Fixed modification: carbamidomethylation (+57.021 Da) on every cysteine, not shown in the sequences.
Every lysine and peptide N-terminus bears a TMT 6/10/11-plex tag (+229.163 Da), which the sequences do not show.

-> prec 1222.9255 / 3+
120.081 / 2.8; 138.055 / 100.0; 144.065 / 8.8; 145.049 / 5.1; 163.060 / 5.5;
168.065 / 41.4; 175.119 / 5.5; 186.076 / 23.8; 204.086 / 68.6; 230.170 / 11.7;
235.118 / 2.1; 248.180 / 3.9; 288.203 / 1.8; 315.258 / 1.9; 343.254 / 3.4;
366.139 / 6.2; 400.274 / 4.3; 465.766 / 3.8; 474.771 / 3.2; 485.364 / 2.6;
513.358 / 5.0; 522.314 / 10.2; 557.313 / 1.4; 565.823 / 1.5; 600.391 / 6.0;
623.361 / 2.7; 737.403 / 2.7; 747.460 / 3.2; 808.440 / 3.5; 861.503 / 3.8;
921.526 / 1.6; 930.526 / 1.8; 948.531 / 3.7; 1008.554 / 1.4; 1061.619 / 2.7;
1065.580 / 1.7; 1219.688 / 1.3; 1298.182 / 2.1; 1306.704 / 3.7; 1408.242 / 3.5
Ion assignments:
120.08: F immonium
138.06: ox HexNAc fragment
144.07: ox HexNAc fragment
168.07: ox HexNAc-2H2O
175.12: y1
186.08: ox HexNAc-H2O
204.09: ox HexNAc
230.17: cleaved tag
235.12: int PH
288.20: y2
315.26: a1
343.25: b1
366.14: ox HexHexNAc
400.27: b2
485.36: a3
513.36: b3
522.31: y4
600.39: b4
623.36: y5
737.40: y6
747.46: b5
808.44: y7
861.50: b6
921.53: y8
930.53: b7-H2O
948.53: b7
1008.55: y9
1061.62: b8
1065.58: y10
1219.69: b10
1306.70: Y0^2
1408.24: Y1^2
Best match: LGLSFNSISAVDN(+1054.37)GSLANTPHLR
Match confidence: 90%
Modified residues: an N-glycan of composition HexNAc2Hex4 on N13 | Precursor mass error: -2.0 ppm | Share of listed intensity explained: 93% | Protein match: Decorin (DCN, P07585) | Position in protein: 250-272 | Observed mass: 3665.755 Da

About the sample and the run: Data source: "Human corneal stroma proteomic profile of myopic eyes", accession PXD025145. Sample species: Homo sapiens. Protease for the digest: trypsin. Fragmentation: HCD; instrument: Q Exactive.